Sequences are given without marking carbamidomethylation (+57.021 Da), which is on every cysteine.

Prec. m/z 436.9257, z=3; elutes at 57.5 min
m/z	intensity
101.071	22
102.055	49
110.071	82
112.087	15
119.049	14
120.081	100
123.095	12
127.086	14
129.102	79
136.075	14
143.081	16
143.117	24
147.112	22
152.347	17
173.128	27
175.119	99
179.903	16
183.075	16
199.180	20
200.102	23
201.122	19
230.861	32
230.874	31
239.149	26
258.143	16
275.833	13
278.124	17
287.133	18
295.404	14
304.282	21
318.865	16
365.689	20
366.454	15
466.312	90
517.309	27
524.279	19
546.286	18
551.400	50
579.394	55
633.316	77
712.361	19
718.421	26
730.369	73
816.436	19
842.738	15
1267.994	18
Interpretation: VRPLLPSELER
Match confidence: very high
Mods: none; Molecular formula: C58H101N17O17; Theoretical neutral mass: 1307.7561 Da; Mass error: -0.7 ppm; Taxon: Homo sapiens; Precursor neutral mass: 1307.755 Da
Fragment assignments: 102.055 (imm. E), 112.087 (imm. R-NH3), 175.119 (y1), 239.149 (b2-NH3), 287.133 (y2-NH3), 365.689 (y6^2), 466.312 (b4), 546.286 (y4), 551.400 (a5), 579.394 (b5), 633.316 (y5), 712.361 (y6-H2O), 730.369 (y6)

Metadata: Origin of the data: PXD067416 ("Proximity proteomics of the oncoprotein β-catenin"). Material from Homo sapiens was analysed. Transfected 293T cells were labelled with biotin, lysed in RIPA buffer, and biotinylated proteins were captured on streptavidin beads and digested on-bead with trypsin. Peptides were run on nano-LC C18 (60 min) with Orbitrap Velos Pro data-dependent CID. Conditions of this sample: strain: HEK293T; material: cells, streptavidin pull-down of biotinylated proteins; treatment: biotin; dose: 500 µM biotin; time: 3 h biotin labelling; medium: DMEM with 10% fetal bovine serum. Enzyme: trypsin. Instrument used: LTQ Orbitrap Velos. Fragmentation used: HCD.